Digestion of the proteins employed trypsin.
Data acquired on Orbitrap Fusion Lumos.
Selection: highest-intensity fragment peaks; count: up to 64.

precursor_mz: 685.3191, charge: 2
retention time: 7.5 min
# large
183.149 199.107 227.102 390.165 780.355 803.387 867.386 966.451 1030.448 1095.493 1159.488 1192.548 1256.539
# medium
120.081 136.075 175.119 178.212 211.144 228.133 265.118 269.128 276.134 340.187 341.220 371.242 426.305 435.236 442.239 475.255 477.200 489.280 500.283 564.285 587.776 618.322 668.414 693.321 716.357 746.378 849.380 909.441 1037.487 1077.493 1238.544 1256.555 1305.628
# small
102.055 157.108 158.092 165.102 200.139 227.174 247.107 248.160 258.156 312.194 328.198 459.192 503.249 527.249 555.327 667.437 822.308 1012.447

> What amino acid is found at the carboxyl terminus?
Arginine (R).

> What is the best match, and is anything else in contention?
LPEYSSEEIM[Oxidation]R (99%)

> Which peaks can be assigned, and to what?
966.45 (y8-CH4SO+), 1030.45 (y8+), 1256.54 (y10+), 1192.55 (y10-CH4SO+), 1095.49 (y9-CH4SO+), 803.39 (y7-CH4SO+), 867.39 (y7+), 1159.49 (y9+), 780.36 (y6+), 390.17 (int PEY), 183.15 (a2+), 716.36 (y6-CH4SO+), 175.12 (y1+), 211.14 (b2+), 340.19 (b3+), 1238.54 (y10-H2O+), 564.29 (y4+), 475.26 (a4+), 136.08 (immonium Y), 693.32 (y5+), 500.28 (y4-CH4SO+), 477.20 (int PEYS), 435.24 (y3+), 371.24 (y3-CH4SO+), 849.38 (y7-H2O+), 1012.45 (y8-H2O+), 258.16 (y2-CH4SO+), 158.09 (y1-NH3+), 157.11 (y1-H2O+), 312.19 (a3+), 102.06 (immonium E), 503.25 (b4+)

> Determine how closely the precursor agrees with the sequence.
The calculated m/z is 685.3188, so the error is +0.4 ppm.

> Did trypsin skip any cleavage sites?
Zero.

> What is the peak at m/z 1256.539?
m/z 1256.539: y10+, the last 10 residues (PEYSSEEIMR), charge 1+.

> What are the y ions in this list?
y1, y3, y4, y5, y6, y7, y8, y9 and y10.